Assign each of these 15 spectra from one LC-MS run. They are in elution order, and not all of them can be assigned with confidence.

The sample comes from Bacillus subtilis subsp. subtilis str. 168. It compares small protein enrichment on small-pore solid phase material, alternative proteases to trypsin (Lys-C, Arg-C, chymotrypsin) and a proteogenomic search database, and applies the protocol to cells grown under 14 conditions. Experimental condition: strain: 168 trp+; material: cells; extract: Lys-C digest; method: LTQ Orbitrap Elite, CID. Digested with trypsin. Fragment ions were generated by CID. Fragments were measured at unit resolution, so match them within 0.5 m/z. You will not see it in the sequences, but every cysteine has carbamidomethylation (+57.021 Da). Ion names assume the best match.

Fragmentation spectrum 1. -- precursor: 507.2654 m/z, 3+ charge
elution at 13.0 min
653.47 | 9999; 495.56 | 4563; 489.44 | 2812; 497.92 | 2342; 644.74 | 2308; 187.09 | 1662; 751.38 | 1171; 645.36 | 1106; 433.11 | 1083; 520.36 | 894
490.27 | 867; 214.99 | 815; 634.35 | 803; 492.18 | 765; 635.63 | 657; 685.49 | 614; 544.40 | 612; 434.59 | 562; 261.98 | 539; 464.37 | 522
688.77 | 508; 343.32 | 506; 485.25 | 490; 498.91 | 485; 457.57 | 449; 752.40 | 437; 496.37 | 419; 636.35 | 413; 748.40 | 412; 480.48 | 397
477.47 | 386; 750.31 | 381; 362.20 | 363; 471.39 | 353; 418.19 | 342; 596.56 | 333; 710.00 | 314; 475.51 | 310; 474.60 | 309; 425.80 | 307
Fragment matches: 187.09 a(2); 214.99 b(2); 362.20 y(3); 418.19 y(8)^2; 433.11 y(4); 485.25 b(4); 520.36 y(5); 544.40 b(10)^2; 596.56 y(11)^2; 634.35 y(6); 644.74 y(12)-H2O^2 or y(12)-NH3^2; 653.47 y(12)^2; 685.49 b(6); 710.00 y(13)^2; 748.40 y(7)
Peptide matches:
1. TLNRLSSNNSASQK	0.99
Theoretical neutral mass: 1518.7750 Da | Precursor mass error: -0.4 ppm | Organism: Bacillus subtilis | Specificity: one end was not made by the enzyme

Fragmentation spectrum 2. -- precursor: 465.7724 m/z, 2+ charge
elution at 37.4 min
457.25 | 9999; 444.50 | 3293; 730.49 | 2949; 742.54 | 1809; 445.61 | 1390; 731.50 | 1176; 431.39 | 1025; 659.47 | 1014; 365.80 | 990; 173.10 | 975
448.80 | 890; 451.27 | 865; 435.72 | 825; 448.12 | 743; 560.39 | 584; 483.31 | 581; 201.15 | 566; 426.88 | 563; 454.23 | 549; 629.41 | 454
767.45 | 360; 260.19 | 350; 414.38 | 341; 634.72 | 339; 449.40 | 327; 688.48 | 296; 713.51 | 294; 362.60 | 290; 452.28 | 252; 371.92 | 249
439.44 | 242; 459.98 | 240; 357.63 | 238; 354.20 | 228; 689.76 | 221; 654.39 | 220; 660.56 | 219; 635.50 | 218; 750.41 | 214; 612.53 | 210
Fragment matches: 173.10 a(2); 201.15 b(2); 365.80 y(7)^2; 414.38 y(4)-NH3; 431.39 y(4); 457.25 prec-H2O^2; 483.31 b(5)-NH3; 659.47 y(6); 660.56 y(6) iso1; 713.51 y(7)-NH3; 730.49 y(7); 731.50 y(7) iso1; 767.45 b(8)-NH3
Peptide matches:
1. SLAGK[Carbamyl]LNGK	0.35

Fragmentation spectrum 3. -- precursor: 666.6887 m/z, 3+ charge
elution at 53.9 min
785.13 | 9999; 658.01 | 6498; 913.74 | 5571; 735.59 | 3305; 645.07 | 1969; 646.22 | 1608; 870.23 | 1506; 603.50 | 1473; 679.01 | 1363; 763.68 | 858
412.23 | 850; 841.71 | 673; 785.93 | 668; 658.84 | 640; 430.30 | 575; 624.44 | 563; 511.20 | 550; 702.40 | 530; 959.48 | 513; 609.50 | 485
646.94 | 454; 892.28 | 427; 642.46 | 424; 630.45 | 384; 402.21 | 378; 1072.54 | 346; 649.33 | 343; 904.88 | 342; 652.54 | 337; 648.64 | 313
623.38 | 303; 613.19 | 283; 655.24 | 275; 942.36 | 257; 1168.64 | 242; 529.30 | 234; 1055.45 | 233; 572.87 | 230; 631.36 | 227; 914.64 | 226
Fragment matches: 412.23 b(5)-H2O; 430.30 b(5); 511.20 b(6)-H2O; 572.87 y(10)^2; 603.50 y(17)-H2O^3; 624.44 b(7)-H2O; 630.45 y(11)^2; 642.46 b(7); 679.01 y(12)^2; 735.59 y(13)^2; 785.13 y(14)^2; 841.71 y(15)^2; 870.23 y(16)^2; 913.74 y(17)^2
Peptide matches:
1. TASGIVLPDSAK[Carbamyl]EKPQEGK	0.25
2. TASGIVLPDSAKEK[Carbamyl]PQEGK	0.10
The site of the modification is ambiguous.

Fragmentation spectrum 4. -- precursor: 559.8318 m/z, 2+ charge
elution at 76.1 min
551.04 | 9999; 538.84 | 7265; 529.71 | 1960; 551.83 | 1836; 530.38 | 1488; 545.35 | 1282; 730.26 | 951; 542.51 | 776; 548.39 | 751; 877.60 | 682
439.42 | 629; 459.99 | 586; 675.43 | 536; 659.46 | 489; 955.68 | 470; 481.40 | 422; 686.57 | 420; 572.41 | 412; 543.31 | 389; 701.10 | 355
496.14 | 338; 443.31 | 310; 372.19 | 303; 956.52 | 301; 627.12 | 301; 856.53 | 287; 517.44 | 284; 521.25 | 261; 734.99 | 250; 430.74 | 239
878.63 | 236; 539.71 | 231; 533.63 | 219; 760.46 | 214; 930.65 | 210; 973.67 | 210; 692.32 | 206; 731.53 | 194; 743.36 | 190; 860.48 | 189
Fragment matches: 372.19 b(3)-NH3; 443.31 b(4)-NH3; 530.38 y(4); 551.04 prec-H2O^2; 572.41 b(5)-NH3; 659.46 y(5); 730.26 y(6); 743.36 b(6)-NH3; 760.46 b(6); 856.53 b(7)-NH3; 860.48 y(7)-NH3; 877.60 y(7); 878.63 y(7) iso1; 955.68 b(8)-NH3; 956.52 b(8)-NH3 iso1; 973.67 y(8)-NH3
Peptide matches:
1. QIFAEK[Carbamyl]LVK	0.90
Theoretical neutral mass: 1117.6495 Da | Precursor mass error: -0.4 ppm | Organism: Bacillus subtilis

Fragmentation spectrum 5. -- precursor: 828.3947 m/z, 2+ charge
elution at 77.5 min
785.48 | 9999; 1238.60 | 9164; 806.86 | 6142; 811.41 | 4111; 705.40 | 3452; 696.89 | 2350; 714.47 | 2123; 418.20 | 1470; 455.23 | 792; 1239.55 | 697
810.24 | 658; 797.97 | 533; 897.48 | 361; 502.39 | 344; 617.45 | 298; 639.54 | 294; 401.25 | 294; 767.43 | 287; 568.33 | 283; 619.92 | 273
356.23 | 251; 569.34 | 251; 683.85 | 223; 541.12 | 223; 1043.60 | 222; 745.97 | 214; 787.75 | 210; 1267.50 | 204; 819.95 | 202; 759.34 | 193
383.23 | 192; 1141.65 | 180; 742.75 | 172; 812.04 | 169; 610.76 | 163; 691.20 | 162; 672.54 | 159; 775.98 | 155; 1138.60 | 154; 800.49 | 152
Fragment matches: 401.25 b(3)-NH3; 418.20 b(3); 619.92 y(10)^2; 683.85 y(11)^2; 759.34 b(6); 810.24 y(6); 897.48 y(7); 1138.60 b(9); 1238.60 y(10); 1267.50 b(10)
Peptide matches:
1. [Carbamyl]-FVKPEDSYEELEK	0.45
2. FVK[Carbamyl]PEDSYEELEK	0.45
The site of the modification is ambiguous.
Organism: Bacillus subtilis

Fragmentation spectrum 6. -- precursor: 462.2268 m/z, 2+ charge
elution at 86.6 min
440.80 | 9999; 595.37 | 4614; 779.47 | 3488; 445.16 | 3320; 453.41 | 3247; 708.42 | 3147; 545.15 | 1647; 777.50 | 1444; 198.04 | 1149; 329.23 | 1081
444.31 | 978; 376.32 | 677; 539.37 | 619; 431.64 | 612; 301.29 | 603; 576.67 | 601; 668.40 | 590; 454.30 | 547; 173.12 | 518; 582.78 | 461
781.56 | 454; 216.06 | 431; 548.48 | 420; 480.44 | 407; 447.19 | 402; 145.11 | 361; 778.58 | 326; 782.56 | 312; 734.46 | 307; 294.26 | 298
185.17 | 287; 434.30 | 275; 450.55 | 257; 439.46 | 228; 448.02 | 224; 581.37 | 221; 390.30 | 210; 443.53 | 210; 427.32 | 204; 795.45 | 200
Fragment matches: 145.11 b(1); 198.04 b(2)-H2O; 216.06 b(2); 294.26 y(2); 301.29 a(3); 329.23 b(3); 390.30 y(7)^2; 444.31 b(4); 453.41 prec-H2O^2; 480.44 y(4); 595.37 y(5); 708.42 y(6); 777.50 b(7); 778.58 b(7) iso1; 779.47 y(7)
Peptide matches:
1. [Carbamyl]-TALDDAFK	0.85
Theoretical neutral mass: 922.4396 Da | Precursor mass error: -0.6 ppm | Organism: Bacillus subtilis

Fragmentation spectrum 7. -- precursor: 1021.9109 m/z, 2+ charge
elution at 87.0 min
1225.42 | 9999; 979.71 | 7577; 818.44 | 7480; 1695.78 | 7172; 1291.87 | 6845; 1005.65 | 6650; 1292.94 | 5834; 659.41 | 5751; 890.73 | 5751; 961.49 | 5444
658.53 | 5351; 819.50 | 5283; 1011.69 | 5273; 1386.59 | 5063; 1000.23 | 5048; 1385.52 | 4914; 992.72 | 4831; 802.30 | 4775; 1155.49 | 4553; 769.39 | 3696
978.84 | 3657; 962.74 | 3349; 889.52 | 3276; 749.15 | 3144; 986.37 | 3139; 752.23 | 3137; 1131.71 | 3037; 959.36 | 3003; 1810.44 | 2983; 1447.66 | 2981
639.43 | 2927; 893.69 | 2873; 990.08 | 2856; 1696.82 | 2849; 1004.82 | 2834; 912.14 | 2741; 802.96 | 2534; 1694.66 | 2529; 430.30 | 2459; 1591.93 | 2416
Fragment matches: 430.30 y(4)-NH3; 658.53 y(6); 752.23 b(6); 818.44 y(7); 889.52 y(8); 1131.71 y(10); 1225.42 b(10); 1291.87 y(11); 1292.94 y(11) iso1; 1385.52 b(11); 1386.59 b(11) iso1; 1447.66 y(13); 1695.78 b(14); 1696.82 b(14) iso1
Peptide matches:
1. [Carbamyl]-CMTCGVCLEACPNVNSK	0.40

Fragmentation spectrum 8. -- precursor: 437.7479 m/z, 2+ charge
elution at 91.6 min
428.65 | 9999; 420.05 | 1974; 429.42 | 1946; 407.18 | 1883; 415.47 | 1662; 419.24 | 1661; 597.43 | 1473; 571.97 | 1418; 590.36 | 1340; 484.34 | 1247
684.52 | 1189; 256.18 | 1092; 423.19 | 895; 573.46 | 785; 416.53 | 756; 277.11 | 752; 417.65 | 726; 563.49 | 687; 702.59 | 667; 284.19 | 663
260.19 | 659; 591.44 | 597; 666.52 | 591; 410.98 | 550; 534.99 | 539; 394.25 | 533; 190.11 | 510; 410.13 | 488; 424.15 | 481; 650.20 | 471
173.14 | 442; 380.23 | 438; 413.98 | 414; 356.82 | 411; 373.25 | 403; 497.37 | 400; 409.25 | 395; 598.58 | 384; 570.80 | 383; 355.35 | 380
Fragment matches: 173.14 b(1); 428.65 prec-H2O^2; 484.34 b(4)-H2O or y(4)-H2O; 597.43 b(5)-H2O or y(5)-H2O; 684.52 y(6)-H2O; 702.59 y(6)
Peptide matches:
1. [Carbamyl]-ESLELLK	0.80

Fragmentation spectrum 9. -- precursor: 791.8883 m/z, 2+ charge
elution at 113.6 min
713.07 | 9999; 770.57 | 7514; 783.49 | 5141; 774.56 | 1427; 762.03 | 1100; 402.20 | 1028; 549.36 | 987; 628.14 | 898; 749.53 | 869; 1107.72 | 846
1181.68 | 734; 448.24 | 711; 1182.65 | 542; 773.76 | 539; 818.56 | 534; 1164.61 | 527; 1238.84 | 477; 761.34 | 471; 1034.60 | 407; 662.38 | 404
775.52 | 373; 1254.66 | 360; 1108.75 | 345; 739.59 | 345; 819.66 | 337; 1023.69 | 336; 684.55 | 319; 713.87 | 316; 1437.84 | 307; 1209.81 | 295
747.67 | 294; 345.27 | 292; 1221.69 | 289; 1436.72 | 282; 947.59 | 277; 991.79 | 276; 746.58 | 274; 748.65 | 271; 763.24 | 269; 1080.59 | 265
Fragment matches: 345.27 y(3); 402.20 y(4); 448.24 a(4); 549.36 y(5); 628.14 y(10)^2; 662.38 y(6); 684.55 y(11)^2; 713.07 y(12)^2; 818.56 y(7); 819.66 y(7) iso1; 947.59 y(8); 1034.60 b(8); 1107.72 y(9); 1108.75 y(9) iso1; 1164.61 b(9)-NH3; 1181.68 b(9); 1182.65 b(9) iso1; 1221.69 b(10)-NH3; 1238.84 b(10); 1254.66 y(10); 1436.72 b(12); 1437.84 b(12) iso1
Peptide matches:
1. [Carbamyl]-DGLFCERIFGPTK	0.85
Theoretical neutral mass: 1581.7610 Da | Precursor mass error: +0.7 ppm | Organism: Bacillus subtilis

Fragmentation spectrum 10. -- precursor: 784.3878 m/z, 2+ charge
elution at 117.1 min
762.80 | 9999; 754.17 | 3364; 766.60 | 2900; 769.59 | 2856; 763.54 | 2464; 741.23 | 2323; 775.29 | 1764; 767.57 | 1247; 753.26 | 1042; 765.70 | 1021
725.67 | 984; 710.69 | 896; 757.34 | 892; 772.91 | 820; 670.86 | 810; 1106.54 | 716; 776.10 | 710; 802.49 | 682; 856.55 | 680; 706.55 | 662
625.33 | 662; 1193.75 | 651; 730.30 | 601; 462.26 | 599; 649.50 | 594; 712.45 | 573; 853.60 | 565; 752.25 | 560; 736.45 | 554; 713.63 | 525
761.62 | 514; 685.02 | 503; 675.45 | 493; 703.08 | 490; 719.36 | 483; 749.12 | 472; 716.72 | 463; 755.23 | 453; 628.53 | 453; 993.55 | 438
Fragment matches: 462.26 y(3); 710.69 y(12)-H2O^2; 719.36 y(12)^2; 766.60 b(7); 767.57 b(7) iso1; 775.29 prec-H2O^2; 802.49 y(6); 993.55 b(9); 1106.54 b(10)
Peptide matches:
1. [Carbamyl]-SSQTGYVNLIWEK	0.30

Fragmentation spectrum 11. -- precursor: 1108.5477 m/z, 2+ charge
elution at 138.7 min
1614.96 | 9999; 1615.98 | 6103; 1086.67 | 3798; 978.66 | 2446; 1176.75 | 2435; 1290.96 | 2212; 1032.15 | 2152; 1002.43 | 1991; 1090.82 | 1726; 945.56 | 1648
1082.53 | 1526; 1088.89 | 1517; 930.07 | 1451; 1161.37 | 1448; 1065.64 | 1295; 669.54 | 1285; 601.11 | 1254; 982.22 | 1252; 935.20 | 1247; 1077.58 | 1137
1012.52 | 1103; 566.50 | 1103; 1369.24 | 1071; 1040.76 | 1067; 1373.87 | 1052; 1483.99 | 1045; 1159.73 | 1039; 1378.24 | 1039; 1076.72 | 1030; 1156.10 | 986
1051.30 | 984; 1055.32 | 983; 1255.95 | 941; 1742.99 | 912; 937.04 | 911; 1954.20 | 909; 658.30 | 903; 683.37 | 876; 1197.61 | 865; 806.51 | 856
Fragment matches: 978.66 y(8); 1040.76 b(9); 1077.58 y(9); 1159.73 y(10)-NH3; 1176.75 y(10); 1483.99 b(13); 1614.96 y(14); 1615.98 y(14) iso1
Peptide matches:
1. VMELQ[Deamidated]PDLIVVMNEENVDK	0.15
2. VMELQPDLIVVMNEENVDK picked at isotope +1	0.15
Either deamidation, or the instrument picked a heavier isotope.

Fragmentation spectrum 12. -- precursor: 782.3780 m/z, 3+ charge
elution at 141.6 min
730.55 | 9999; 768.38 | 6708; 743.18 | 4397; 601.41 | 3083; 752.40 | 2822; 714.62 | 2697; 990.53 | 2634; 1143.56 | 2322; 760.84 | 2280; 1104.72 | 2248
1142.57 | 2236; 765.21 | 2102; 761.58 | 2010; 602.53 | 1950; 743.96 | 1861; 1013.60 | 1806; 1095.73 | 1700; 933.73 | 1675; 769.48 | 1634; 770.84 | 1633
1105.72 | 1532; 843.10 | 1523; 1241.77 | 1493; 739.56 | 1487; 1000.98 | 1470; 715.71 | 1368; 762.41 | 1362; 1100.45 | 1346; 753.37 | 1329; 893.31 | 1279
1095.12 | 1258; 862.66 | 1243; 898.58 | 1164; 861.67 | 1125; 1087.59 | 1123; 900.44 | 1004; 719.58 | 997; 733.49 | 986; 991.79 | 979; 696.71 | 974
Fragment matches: 601.41 y(5); 714.62 y(6); 715.71 y(6) iso1; 743.18 b(12)^2; 752.40 b(6)-NH3; 753.37 b(6)-NH3 iso1; 861.67 y(7); 898.58 b(7); 990.53 y(8); 1013.60 b(8); 1100.45 b(18)^2; 1104.72 y(9); 1105.72 y(9) iso1; 1142.57 b(9); 1241.77 b(10)
Peptide matches:
1. [Carbamyl]-SFRGYDEDEVNEFLAQVRK	0.75

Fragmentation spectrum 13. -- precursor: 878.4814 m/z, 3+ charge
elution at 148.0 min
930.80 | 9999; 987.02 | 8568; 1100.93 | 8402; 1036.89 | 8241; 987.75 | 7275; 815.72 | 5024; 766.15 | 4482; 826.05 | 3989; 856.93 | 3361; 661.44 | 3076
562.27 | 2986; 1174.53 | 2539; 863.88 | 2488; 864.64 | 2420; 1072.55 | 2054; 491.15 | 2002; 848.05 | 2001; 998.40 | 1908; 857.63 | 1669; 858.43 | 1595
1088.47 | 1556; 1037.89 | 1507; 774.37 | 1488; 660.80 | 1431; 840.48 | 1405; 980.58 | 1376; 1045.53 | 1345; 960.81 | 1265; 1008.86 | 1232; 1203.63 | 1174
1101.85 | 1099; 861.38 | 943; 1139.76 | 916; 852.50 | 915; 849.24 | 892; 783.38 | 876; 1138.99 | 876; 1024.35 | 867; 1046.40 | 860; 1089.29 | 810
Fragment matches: 491.15 b(5); 562.27 b(6); 661.44 b(7); 766.15 y(13)^2; 774.37 b(8); 783.38 y(21)^3; 815.72 y(14)^2; 826.05 y(23)^3; 930.80 y(16)^2; 987.02 y(17)^2; 1036.89 y(18)^2; 1072.55 y(19)^2 or b(20)-H2O^2; 1100.93 y(20)^2; 1174.53 y(21)^2
Peptide matches:
1. [Carbamyl]-DGAFGAVLTEVPIPEIDKHEVLIK	0.40

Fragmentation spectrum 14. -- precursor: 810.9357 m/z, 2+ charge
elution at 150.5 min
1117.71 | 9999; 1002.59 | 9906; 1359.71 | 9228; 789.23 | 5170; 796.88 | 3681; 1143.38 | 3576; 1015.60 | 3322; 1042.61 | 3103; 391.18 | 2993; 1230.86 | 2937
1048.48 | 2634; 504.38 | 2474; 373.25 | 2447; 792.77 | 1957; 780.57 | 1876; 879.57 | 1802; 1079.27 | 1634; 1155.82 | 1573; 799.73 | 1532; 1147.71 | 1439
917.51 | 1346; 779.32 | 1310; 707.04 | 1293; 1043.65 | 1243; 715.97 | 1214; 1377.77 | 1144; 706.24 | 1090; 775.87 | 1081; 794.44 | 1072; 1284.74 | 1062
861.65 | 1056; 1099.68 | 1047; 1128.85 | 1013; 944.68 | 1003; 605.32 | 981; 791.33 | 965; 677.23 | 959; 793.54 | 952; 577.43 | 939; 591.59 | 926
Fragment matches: 373.25 b(3)-H2O; 391.18 b(3); 504.38 b(4); 591.59 y(5); 715.97 y(13)^2; 1002.59 y(9); 1099.68 y(10)-H2O; 1117.71 y(10); 1230.86 y(11); 1359.71 b(12)-H2O; 1377.77 b(12)
Peptide matches:
1. [Carbamyl]-FSILDPVNTFTVPK	0.35

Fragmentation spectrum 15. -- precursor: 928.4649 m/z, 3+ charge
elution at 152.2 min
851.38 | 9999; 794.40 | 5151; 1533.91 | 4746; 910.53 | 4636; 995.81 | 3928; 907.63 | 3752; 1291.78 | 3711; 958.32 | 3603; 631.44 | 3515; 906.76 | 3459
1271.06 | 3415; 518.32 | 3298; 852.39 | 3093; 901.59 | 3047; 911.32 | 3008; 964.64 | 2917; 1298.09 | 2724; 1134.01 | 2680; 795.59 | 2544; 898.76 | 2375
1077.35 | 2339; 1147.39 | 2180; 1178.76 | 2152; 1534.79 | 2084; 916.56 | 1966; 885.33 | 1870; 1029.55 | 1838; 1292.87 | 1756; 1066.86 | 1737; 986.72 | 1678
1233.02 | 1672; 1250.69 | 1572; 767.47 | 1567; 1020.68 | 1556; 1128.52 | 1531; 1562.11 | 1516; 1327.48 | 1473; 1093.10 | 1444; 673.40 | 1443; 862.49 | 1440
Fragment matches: 518.32 y(4); 631.44 y(5); 673.40 b(6); 767.47 b(14)^2; 794.40 y(6); 795.59 y(6) iso1; 851.38 y(7); 852.39 y(7) iso1; 901.59 b(17)-H2O^2; 910.53 b(17)^2; 958.32 b(18)-H2O^2; 964.64 y(8); 986.72 b(19)-H2O^2; 995.81 b(19)^2; 1020.68 b(9); 1077.35 b(20)^2; 1134.01 b(21)^2 or y(20)^2; 1178.76 b(11); 1250.69 y(11); 1271.06 b(23)^2; 1291.78 b(12); 1292.87 b(12) iso1; 1533.91 b(14); 1534.79 b(14) iso1
Peptide matches:
1. [Carbamyl]-VAVFGRSMESAIEIGQTLGYINCPK	0.65